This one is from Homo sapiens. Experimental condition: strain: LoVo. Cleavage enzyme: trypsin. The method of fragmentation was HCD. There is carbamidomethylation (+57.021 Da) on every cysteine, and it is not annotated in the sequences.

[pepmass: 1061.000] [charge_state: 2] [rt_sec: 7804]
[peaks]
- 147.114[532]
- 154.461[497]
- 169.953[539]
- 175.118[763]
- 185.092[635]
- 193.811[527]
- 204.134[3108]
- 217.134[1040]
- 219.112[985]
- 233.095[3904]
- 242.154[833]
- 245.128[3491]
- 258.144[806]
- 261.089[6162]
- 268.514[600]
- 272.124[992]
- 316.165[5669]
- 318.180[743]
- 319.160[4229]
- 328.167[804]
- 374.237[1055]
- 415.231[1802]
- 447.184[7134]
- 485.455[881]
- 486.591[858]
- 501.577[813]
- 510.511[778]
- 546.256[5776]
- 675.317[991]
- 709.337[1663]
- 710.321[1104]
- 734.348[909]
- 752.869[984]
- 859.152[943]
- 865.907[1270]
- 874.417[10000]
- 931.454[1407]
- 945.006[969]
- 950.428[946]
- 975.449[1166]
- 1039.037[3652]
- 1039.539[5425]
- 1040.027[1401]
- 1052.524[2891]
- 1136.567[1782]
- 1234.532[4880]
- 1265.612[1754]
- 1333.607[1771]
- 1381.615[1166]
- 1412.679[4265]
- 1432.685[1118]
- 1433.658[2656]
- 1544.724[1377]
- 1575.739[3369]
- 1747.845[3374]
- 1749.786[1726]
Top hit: EMIPFAVVGSDHEYQVN(deam)GK, very likely, 95%
Modifications: deamidation on N17 | Calculated mass: 2119.9885 Da | Protein match: Septin-9 (SEPTIN9, Q9UHD8) | Position in protein: 493-511 | Neutral mass: 2119.985 Da
Annotated peaks:
| m/z | ion |
|---|---|
| 147.114 | y(1) |
| 204.134 | y(2) |
| 217.134 | int. PF-CO |
| 219.112 | int. FA |
| 233.095 | a(2) |
| 245.128 | int. PF |
| 261.089 | b(2) |
| 272.124 | int. VN(deam)G |
| 316.165 | int. PFA |
| 318.180 | int. FAV |
| 319.160 | y(3) |
| 865.907 | y(16)-NH3++ |
| 874.417 | y(16)++ |
| 950.428 | b(17)-H2O++ |
| 975.449 | y(8) |
| 1234.532 | y(11) |
| 1265.612 | b(12)-H2O |
| 1333.607 | y(12) |
| 1412.679 | b(13) |
| 1432.685 | y(13) |
| 1575.739 | b(14) |
| 1747.845 | y(16) |